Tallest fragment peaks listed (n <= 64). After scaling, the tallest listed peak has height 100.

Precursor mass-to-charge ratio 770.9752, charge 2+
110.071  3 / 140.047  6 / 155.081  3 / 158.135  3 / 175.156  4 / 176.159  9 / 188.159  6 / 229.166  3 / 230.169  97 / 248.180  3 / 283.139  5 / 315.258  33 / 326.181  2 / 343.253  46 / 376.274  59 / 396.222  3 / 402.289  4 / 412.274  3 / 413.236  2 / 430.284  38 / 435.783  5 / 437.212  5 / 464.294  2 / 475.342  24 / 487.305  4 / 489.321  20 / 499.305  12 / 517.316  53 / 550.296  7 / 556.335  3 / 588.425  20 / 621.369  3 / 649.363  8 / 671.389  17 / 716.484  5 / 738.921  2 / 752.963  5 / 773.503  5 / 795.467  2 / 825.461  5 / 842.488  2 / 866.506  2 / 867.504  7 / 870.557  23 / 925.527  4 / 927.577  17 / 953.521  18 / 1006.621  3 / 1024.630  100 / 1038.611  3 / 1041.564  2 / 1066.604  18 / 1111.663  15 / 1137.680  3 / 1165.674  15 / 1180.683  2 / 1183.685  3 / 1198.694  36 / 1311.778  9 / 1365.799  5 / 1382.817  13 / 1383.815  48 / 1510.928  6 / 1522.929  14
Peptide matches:
- [+229.1629]-ISSPGPGQLVK[+229.1629] (secure, 99%)
Formula: C64[13C]8H123N15[15N]2O19
Monoisotopic mass: 1539.9390 Da
Mass error: -2.1 ppm
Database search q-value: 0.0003
Precursor neutral mass: 1539.936 Da
Stretches of unproven order: none
Identified fragments:
1024.630 → y8
230.169 → whole tag
376.274 → y1
517.316 → b3
343.253 → b1
430.284 → b2
1198.694 → y10
315.258 → a1
475.342 → y2
870.557 → y6
489.321 → a3
588.425 → y3
953.521 → b8
1066.604 → b9
927.577 → y7
671.389 → b5
1165.674 → b10
1111.663 → y9
499.305 → b3-H2O
550.296 → internal-PGPGQL
716.484 → y4
283.139 → internal-PGQ
435.783 → y6++
437.212 → internal-PGPGQ
825.461 → b7
773.503 → y5
402.289 → a2
925.527 → a8
556.335 → y9++
1038.611 → a9
155.081 → internal-PG
412.274 → b2-H2O
1137.680 → a10
396.222 → internal-PGQL
1180.683 → y10-H2O
464.294 → y7++

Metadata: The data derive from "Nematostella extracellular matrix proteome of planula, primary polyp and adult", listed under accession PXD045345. Species sampled: Nematostella vectensis. Sample details: material: decellularized mesoglea (extracellular matrix). Proteolysis was carried out with trypsin. Recorded on Q Exactive.